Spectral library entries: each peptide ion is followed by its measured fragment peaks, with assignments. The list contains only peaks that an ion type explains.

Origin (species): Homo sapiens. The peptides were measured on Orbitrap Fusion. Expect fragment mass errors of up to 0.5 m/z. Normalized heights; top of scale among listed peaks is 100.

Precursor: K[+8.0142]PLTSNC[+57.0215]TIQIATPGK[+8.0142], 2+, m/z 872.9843
309.2:100% (y3)
864.2:22% (parent-H2O^2)
410.2:21% (y4)
212.2:19% (y2)
329.2:16% (b3-H2O)
155.1:15% (y1)
1436.7:15% (b13)
1151.5:15% (b10)
1437.6:14% (b13 M+1)
1152.5:11% (b10 M+1)
576.5:10% (b10^2 or y6-H2O)
1023.4:10% (b9)
1318.6:9% (b12-NH3)
1335.6:9% (b12)
1336.6:8% (b12 M+1)
481.3:8% (y5)
1264.6:8% (b11)
1419.7:8% (b13-NH3)
1319.5:7% (b12-NH3 M+1)
1265.6:7% (b11 M+1)
1418.7:7% (b13-H2O)
910.4:7% (b8)
234.2:7% (b2)
216.1:7% (b2-H2O)
463.2:7% (y5-H2O)
594.5:6% (y6)
291.2:6% (y3-H2O)
1024.5:6% (b9 M+1)
347.2:5% (b3)
1134.5:5% (b10-NH3)
430.2:5% (b4-H2O)
1297.5:5% (y12)
411.2:5% (y4 M+1)
448.3:5% (b4)
1398.6:4% (y13)
1420.6:4% (b13-NH3 M+1)
392.2:4% (y4-H2O)
809.3:4% (b7)
194.1:4% (y2-H2O)
1317.6:4% (b12-H2O)
1005.4:4% (b9-H2O)
1133.5:4% (b10-H2O)
631.4:4% (b6-H2O)
722.4:4% (y7)
1298.6:4% (y12 M+1)
1399.5:4% (y13 M+1)
705.3:4% (y7-NH3)
Posterior probability: 99%

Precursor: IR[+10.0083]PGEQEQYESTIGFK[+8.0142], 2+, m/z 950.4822
359.2:100% (y3)
263.2:53% (b2-NH3)
155.0:46% (y1)
1240.5:42% (b10)
302.2:41% (y2)
1598.7:38% (b14)
280.2:38% (b2)
1599.6:36% (b14 M+1)
941.7:36% (parent-H2O^2)
1541.6:34% (b13)
1428.5:33% (b12)
472.3:31% (y4)
811.1:29% (y14^2)
1542.6:24% (b13 M+1)
1241.5:24% (b10 M+1)
1410.5:23% (b12-H2O)
1429.5:22% (b12 M+1)
660.3:22% (y6)
1620.6:21% (y14)
1111.4:20% (b9)
1621.6:20% (y14 M+1)
1400.6:19% (a12)
820.4:16% (b7)
563.3:14% (b5)
284.2:14% (y2-H2O)
1327.5:13% (b11)
1083.5:12% (a9)
1746.7:12% (b15 M+1)
1328.5:12% (b11 M+1)
556.3:12% (y5-NH3 or b9^2)
1745.7:12% (b15)
573.3:11% (y5)
1212.5:11% (a10)
664.4:11% (b11^2)
789.4:10% (y7)
799.9:10% (b14^2)
1112.5:9% (b9 M+1)
691.4:9% (b6)
1309.5:8% (b11-H2O)
661.3:8% (y6 M+1)
262.2:7% (b2-H2O)
920.5:7% (a8)
792.4:7% (a7)
1080.5:7% (y9)
1299.5:7% (a11)
1570.6:6% (a14)
1337.6:6% (y11)
821.3:5% (b7 M+1)
564.2:5% (b5 M+1)
790.5:5% (y7 M+1)
669.3:5% (y11^2)
473.2:5% (y4 M+1)
Posterior probability: 99%

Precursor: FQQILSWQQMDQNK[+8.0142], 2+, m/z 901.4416
404.1:100% (b3)
276.1:88% (b2)
1172.4:82% (y9)
1285.5:72% (y10)
512.2:51% (y4)
1085.3:51% (y8)
259.1:45% (b2-NH3)
643.3:43% (y5 or y10^2)
387.2:41% (b3-NH3)
1173.4:38% (y9 M+1)
771.3:37% (y6)
517.3:37% (b4)
1286.4:32% (y10 M+1)
689.3:28% (a6)
1398.6:27% (y11)
397.2:27% (y3)
380.1:27% (y3-NH3)
1086.4:25% (y8 M+1)
155.1:24% (y1)
489.2:23% (a4)
386.1:21% (b3-H2O)
159.0:20% (Imm-W)
899.3:18% (y7)
269.1:18% (y2)
500.2:16% (b4-NH3)
Posterior probability: 99%

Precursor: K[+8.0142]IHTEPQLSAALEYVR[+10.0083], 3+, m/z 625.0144
760.4:100% (y6)
918.5:95% (y8)
689.4:87% (y5)
576.3:72% (y4)
831.5:71% (y7)
447.2:57% (y3)
421.7:56% (b7^2)
919.5:55% (y8 M+1)
185.1:54% (y1)
842.4:48% (b7)
690.3:40% (y5 M+1)
1031.5:36% (y9)
617.3:36% (b5)
761.4:33% (y6 M+1)
832.4:28% (y7 M+1)
843.4:26% (b7 M+1)
1032.5:21% (y9 M+1)
233.1:20% (b2-NH3)
284.2:20% (y2)
387.3:17% (b3)
369.3:17% (b3-H2O)
577.2:16% (y4 M+1)
Posterior probability: 99%

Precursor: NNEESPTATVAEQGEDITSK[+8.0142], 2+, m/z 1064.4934
1554.7:100% (y15)
1085.4:75% (y10)
1555.7:71% (y15 M+1)
229.0:67% (b2)
358.1:62% (b3)
1285.5:59% (y12)
1184.5:47% (y11)
757.3:46% (y7)
1086.4:41% (y10 M+1)
1286.6:39% (y12 M+1)
1641.7:39% (y16)
1014.4:36% (y9)
1356.6:33% (y13)
343.2:33% (y3)
885.4:29% (y8)
1642.6:27% (y16 M+1)
341.1:26% (b3-NH3)
470.1:26% (b4-NH3)
487.1:26% (b4)
212.0:25% (b2-NH3)
201.1:24% (a2)
571.3:24% (y5)
242.0:23% (y2)
778.0:22% (y15^2)
1185.5:21% (y11 M+1)
456.2:18% (y4)
868.3:18% (y8-NH3)
1357.6:18% (y13 M+1)
Posterior probability: 99%